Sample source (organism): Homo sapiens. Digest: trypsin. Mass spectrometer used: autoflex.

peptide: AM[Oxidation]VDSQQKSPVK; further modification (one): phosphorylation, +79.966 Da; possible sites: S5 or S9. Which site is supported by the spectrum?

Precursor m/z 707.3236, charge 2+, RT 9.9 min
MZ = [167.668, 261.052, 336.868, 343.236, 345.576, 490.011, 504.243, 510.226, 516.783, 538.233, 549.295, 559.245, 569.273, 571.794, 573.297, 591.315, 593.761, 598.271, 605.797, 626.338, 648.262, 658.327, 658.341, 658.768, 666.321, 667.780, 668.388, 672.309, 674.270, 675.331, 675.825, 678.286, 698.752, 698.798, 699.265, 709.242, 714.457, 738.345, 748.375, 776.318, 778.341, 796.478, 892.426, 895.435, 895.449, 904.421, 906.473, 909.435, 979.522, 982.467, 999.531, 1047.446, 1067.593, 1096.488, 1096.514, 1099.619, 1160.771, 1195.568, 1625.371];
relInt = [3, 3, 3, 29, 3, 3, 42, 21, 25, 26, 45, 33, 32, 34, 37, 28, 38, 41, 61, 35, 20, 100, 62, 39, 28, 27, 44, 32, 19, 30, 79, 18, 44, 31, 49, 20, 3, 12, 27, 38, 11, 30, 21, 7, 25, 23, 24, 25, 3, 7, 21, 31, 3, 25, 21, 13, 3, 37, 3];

Site: S9. Peptide: AM[Oxidation]VDSQQKS[Phospho]PVK. y4 at 510.226, b7 at 776.318 and b8 at 904.421 can be matched with the modification on S9, but not with it on S5.

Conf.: 99%
Interpreted peaks: 658.341 [prec-H3PO4++]; 549.295 [y10-H3PO4++]; 776.318 [b7]; 1195.568 [y10]; 796.478 [y7-H3PO4]; 343.236 [y3]; 748.375 [y6-H2O]; 904.421 [b8]; 510.226 [y4]; 1096.514 [y9]; 648.262 [b6]